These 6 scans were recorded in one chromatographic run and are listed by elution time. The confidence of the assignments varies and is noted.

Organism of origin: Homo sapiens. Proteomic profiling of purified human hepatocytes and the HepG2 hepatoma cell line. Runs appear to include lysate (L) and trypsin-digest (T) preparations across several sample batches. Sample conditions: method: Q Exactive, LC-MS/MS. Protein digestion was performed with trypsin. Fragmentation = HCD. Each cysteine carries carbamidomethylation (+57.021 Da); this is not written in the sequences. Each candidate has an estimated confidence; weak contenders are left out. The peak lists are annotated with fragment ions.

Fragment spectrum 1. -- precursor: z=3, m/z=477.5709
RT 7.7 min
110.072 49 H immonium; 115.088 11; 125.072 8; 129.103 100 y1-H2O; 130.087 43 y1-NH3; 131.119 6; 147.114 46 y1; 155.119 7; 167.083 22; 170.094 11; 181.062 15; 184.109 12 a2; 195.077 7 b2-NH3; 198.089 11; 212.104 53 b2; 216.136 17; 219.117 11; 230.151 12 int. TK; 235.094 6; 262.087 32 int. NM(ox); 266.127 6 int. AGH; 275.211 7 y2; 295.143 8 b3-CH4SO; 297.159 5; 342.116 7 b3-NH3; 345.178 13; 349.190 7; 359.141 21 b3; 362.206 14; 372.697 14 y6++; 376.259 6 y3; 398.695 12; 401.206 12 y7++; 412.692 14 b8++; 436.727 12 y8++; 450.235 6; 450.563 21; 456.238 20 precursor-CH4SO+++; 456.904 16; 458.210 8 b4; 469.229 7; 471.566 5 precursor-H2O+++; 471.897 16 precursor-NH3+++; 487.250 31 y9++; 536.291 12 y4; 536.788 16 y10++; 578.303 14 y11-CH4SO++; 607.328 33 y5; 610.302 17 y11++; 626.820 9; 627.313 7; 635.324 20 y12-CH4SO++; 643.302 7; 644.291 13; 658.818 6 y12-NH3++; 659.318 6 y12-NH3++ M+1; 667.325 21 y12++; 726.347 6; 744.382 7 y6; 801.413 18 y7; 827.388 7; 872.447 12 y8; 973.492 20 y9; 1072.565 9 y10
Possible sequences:
- PNM(ox)VTAGHACTKK: high, 99%
Formula: C58H99N19O19S2 | Error: +7.2 ppm | Matched intensity: 73% | Neutral mass: 1429.691 Da | Order taken from the database: none

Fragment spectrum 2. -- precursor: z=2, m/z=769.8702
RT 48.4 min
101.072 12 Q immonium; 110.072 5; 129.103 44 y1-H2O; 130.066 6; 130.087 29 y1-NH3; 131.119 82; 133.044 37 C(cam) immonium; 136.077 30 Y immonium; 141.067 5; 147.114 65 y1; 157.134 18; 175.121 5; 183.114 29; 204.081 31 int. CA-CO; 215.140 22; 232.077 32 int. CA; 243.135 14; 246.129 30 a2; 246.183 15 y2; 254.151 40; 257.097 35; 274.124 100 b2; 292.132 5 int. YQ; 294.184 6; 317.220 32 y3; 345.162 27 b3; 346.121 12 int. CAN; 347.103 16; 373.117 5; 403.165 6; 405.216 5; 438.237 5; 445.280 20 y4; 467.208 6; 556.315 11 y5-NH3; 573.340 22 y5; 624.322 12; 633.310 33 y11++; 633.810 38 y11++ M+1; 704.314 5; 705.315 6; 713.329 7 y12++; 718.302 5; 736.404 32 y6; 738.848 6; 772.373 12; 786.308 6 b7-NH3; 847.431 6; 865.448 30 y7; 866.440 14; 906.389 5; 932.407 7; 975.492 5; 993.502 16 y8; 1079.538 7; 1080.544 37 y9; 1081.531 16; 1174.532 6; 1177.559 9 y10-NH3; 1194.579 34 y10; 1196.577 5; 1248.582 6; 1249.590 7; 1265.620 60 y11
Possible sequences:
- ICANSQQ(deam)YQQAVK: fairly high, 95%
Formula: C64H103N19O23S | Error: +4.1 ppm | Matched intensity: 66% | Neutral mass: 1537.726 Da | Order taken from the database: none

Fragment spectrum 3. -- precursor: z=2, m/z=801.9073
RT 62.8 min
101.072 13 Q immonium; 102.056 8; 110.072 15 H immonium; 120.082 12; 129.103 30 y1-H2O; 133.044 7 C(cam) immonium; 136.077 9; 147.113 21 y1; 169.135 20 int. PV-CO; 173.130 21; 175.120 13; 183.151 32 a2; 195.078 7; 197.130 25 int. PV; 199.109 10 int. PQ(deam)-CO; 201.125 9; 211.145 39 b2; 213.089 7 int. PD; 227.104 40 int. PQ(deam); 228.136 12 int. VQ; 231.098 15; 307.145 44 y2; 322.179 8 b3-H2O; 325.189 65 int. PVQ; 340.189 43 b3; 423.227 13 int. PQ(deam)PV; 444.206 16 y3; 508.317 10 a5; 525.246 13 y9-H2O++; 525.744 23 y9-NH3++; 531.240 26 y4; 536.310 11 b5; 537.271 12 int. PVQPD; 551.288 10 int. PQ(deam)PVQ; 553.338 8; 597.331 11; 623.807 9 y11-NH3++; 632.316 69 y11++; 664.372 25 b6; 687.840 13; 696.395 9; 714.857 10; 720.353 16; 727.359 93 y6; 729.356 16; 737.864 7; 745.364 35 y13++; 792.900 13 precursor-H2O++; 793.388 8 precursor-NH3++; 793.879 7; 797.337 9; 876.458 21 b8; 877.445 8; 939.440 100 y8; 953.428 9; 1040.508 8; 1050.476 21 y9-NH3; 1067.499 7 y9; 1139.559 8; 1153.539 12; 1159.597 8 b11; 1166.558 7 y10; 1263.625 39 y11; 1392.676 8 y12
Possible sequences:
- LPQ(deam)PVQPDPVSHCK: high, 99%
Formula: C70H111N19O22S | Error: +8.0 ppm | Matched intensity: 81% | Neutral mass: 1601.800 Da | Order taken from the database: P7-D8, P9-V10

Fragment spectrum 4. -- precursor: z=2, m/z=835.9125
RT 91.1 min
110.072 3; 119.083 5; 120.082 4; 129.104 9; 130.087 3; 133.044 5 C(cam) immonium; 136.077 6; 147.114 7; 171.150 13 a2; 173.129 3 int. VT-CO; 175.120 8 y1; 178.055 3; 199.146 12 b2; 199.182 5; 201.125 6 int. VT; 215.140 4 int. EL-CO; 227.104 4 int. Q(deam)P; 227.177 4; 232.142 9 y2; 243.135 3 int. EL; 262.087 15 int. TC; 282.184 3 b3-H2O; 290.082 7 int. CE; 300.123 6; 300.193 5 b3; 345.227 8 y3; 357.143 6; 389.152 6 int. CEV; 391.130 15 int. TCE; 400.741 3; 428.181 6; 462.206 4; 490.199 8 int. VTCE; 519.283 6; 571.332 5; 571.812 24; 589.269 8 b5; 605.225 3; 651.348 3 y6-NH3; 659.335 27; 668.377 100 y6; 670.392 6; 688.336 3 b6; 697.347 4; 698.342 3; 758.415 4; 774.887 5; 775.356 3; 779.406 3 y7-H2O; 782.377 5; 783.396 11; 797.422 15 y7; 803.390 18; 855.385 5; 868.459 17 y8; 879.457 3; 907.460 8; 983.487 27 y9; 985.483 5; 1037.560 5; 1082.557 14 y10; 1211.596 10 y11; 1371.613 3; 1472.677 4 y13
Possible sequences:
- VVTCEVDAQ(deam)PPELGR: high, 99%
Formula: C70H115N19O26S | Error: +7.4 ppm | Matched intensity: 60% | Neutral mass: 1669.810 Da | Order taken from the database: P10-E12

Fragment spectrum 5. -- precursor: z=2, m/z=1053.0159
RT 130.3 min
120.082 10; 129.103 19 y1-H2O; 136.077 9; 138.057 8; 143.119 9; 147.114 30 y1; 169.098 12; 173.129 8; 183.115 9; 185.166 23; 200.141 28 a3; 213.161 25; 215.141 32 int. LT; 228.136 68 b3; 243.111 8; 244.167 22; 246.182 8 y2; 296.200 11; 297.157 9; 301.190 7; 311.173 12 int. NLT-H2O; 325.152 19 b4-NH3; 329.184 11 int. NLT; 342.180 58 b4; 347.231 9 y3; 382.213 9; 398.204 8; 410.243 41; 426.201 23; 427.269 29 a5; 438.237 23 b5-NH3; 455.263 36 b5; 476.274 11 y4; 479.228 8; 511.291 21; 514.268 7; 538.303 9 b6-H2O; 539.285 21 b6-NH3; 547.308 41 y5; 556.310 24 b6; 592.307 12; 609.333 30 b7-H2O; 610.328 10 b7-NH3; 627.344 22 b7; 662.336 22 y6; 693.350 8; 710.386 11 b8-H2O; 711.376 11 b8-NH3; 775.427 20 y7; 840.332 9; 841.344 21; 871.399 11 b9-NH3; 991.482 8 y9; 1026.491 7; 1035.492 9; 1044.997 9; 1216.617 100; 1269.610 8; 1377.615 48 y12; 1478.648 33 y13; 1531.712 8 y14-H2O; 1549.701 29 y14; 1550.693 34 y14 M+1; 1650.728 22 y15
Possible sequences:
- GGINLTATCPQ(deam)SELDAETVK: high, 99%
Formula: C87H145N23O35S | Error: +8.5 ppm | Matched intensity: 63% | Neutral mass: 2104.017 Da | Order taken from the database: G1-I3, C9-Q11, S12-E13

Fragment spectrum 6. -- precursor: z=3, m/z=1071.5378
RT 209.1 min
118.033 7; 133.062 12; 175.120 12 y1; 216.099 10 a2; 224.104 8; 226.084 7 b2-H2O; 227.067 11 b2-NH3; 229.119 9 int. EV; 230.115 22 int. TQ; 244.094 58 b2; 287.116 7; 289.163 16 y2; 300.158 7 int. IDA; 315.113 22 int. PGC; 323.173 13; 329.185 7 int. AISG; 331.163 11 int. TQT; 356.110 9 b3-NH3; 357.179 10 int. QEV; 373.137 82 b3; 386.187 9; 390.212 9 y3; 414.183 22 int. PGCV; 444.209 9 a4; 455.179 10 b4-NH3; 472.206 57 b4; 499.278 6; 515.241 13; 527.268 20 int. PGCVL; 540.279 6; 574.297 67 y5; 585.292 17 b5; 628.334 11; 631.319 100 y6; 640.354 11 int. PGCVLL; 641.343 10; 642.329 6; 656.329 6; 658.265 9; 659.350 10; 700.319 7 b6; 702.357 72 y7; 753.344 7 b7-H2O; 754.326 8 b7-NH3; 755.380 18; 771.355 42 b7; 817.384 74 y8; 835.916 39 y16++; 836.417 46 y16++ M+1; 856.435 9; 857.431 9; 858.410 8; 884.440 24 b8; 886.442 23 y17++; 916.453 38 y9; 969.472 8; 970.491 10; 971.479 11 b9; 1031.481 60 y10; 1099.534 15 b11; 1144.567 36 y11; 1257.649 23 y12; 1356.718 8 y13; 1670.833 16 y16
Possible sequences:
- N(deam)QEVIDAISGAITQTPGCVLLDVDAGPSTNR: low, 50%
- NQ(deam)EVIDAISGAITQTPGCVLLDVDAGPSTNR: low, 50%
Neutral mass: 3211.592 Da